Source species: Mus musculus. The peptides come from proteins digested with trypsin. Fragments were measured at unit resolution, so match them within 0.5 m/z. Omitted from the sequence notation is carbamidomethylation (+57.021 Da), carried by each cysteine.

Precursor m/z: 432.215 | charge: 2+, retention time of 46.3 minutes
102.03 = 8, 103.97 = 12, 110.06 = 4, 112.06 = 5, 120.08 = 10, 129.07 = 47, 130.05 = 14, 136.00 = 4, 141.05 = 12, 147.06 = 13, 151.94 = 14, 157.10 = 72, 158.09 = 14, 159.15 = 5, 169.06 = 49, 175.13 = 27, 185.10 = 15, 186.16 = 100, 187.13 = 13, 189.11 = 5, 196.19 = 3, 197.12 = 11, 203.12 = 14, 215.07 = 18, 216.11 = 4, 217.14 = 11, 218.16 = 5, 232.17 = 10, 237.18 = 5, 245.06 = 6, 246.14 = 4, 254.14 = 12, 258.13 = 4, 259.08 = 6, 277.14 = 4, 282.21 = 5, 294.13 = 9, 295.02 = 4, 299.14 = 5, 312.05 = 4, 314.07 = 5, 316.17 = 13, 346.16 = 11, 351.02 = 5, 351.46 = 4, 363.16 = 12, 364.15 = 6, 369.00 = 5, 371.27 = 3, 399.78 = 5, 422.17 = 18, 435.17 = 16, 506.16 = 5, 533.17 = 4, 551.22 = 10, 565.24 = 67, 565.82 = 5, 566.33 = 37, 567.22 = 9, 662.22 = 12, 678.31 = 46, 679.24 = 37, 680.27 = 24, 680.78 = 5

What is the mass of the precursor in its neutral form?
In daltons, 862.415, from (m/z − 1.00728) × 2.

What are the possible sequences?
GQIMAMGR
Probability correct: 99%

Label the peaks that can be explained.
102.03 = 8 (unknown), 103.97 = 12 (Imm-M), 110.06 = 4 (unknown), 112.06 = 5 (unknown), 120.08 = 10 (unknown), 129.07 = 47 (unknown), 130.05 = 14 (unknown), 136.00 = 4 (unknown), 141.05 = 12 (unknown), 147.06 = 13 (unknown), 151.94 = 14 (unknown), 157.10 = 72 (y1-H2O), 158.09 = 14 (unknown), 159.15 = 5 (unknown), 169.06 = 49 (b2-NH3), 175.13 = 27 (y1), 185.10 = 15 (unknown), 186.16 = 100 (b2), 187.13 = 13 (unknown), 189.11 = 5 (unknown), 196.19 = 3 (unknown), 197.12 = 11 (unknown), 203.12 = 14 (unknown), 215.07 = 18 (y2-NH3), 216.11 = 4 (unknown), 217.14 = 11 (unknown), 218.16 = 5 (unknown), 232.17 = 10 (y2), 237.18 = 5 (unknown), 245.06 = 6 (unknown), 246.14 = 4 (unknown), 254.14 = 12 (unknown), 258.13 = 4 (unknown), 259.08 = 6 (unknown), 277.14 = 4 (unknown), 282.21 = 5 (b3-NH3), 294.13 = 9 (unknown), 295.02 = 4 (unknown), 299.14 = 5 (b3), 312.05 = 4 (unknown), 314.07 = 5 (unknown), 316.17 = 13 (unknown), 346.16 = 11 (y3-NH3), 351.02 = 5 (unknown), 351.46 = 4 (unknown), 363.16 = 12 (y3), 364.15 = 6 (unknown), 369.00 = 5 (unknown), 371.27 = 3 (unknown), 399.78 = 5 (unknown), 422.17 = 18 (unknown), 435.17 = 16 (unknown), 506.16 = 5 (unknown), 533.17 = 4 (unknown), 551.22 = 10 (unknown), 565.24 = 67 (y5), 565.82 = 5 (unknown), 566.33 = 37 (unknown), 567.22 = 9 (unknown), 662.22 = 12 (unknown), 678.31 = 46 (y6), 679.24 = 37 (unknown), 680.27 = 24 (unknown), 680.78 = 5 (unknown)

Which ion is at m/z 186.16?
The ion at m/z 186.16 is b2, corresponding to the first 2 residues (GQ), charge 1+.